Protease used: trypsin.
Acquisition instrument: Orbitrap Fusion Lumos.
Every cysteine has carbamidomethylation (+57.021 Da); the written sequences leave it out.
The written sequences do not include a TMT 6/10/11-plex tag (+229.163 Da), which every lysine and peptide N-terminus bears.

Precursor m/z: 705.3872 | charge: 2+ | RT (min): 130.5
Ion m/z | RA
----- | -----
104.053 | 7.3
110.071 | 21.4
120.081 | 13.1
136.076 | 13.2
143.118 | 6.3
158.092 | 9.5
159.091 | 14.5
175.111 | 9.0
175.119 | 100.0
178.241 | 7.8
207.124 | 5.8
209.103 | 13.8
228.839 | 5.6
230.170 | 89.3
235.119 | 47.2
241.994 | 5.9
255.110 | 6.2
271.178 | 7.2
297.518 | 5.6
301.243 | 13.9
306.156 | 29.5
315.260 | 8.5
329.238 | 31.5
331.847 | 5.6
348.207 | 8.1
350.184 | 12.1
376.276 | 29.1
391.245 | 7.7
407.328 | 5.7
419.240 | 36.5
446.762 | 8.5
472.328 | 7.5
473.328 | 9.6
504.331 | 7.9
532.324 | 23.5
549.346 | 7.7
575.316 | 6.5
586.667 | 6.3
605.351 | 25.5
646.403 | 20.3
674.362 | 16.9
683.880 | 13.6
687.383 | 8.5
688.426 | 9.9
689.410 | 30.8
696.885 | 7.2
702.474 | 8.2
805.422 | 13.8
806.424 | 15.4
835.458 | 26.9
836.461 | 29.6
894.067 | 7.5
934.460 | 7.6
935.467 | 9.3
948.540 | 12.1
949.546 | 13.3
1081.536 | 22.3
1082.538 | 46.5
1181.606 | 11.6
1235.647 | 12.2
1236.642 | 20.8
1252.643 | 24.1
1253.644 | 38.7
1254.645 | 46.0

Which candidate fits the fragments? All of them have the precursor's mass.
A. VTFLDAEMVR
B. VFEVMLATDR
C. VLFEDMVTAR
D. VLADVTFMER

Option B: VFEVMLATDR.

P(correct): 99%
Peak assignments: y_1 = 175.119; y_5 = 575.316; y_7 = 805.422; y_8 = 934.460; y_9 = 1081.536; b_1 = 329.238; b_3 = 605.351; b_5 = 835.458; b_6 = 948.540; b_9 = 1235.647; y_1-NH3 = 158.092; a_1 = 301.243; immonium M = 104.053; immonium F = 120.081; whole tag = 230.170; b_6 13C = 949.546